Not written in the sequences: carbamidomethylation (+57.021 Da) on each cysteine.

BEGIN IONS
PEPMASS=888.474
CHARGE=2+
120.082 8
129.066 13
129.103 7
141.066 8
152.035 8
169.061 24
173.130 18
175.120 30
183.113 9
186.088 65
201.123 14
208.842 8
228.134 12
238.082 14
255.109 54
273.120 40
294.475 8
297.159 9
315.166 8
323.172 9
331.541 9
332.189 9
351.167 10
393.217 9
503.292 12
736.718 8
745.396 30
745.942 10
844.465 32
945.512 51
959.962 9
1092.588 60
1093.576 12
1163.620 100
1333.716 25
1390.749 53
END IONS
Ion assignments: {"120.082": "immonium F", "169.061": "b2-NH3", "173.130": "int(SL-CO)", "175.120": "y1", "183.113": "int(SL-H2O)", "186.088": "b2", "201.123": "int(SL)", "228.134": "int(LGG)", "255.109": "b3-H2O", "273.120": "b3", "315.166": "int(TVN)", "503.292": "y4", "745.396": "y6", "844.465": "y7", "945.512": "y8", "1092.588": "y9", "1163.620": "y10", "1333.716": "y12", "1390.749": "y13"}
Candidate peptides:
1. GQSLGGLAFTVNQSQLR | 99%
Molecular formula: C76H126N24O25
Monoisotopic mass: 1774.9326 Da
Bonds covered: 11 of 16
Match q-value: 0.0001
Species: Cupriavidus necator
Precursor neutral mass: 1774.933 Da

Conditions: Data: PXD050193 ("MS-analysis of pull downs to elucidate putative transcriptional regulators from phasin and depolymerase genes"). The sample derives from Cupriavidus necator H16. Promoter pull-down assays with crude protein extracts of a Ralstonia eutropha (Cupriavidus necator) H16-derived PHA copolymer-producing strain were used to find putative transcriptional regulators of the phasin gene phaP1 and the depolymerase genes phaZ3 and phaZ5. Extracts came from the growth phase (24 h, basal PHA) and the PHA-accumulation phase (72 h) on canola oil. Digestion was done with trypsin. Instrument | Q Exactive HF. The software merged each recognised isotope cluster into one peak at charge 1.